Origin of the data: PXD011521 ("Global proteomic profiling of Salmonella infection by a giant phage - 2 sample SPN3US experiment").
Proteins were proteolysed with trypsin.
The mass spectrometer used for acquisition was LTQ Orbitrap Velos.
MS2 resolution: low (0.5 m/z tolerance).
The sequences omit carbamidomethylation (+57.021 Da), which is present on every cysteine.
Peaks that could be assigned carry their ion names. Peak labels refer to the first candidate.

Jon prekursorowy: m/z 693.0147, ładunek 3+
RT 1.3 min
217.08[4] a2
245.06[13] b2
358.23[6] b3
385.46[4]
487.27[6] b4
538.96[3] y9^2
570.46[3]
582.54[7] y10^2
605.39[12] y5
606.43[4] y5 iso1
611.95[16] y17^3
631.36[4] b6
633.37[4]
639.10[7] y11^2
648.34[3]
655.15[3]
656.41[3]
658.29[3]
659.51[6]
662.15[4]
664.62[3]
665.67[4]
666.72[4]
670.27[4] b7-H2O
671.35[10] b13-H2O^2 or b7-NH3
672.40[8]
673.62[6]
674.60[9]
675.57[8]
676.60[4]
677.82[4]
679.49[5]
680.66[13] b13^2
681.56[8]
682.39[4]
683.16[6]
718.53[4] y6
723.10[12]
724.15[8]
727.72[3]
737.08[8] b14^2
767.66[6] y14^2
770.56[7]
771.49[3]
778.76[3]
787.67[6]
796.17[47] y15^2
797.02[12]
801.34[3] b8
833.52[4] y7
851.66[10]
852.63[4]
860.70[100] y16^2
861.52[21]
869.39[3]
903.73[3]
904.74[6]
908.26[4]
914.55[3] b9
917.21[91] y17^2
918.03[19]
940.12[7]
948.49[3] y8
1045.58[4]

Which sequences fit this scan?
DEIEGSGILSKDDIIDVMK, probability 0.99

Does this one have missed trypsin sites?
1, on the C-terminal side of K11.

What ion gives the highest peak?
m/z 860.70 is due to y16^2, that is, the last 16 residues (EGSGILSKDDIIDVMK), charge 2+.

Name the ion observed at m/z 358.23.
The peak at m/z 358.23 is the ion b3, which here means the first 3 residues (DEI), charge 1+.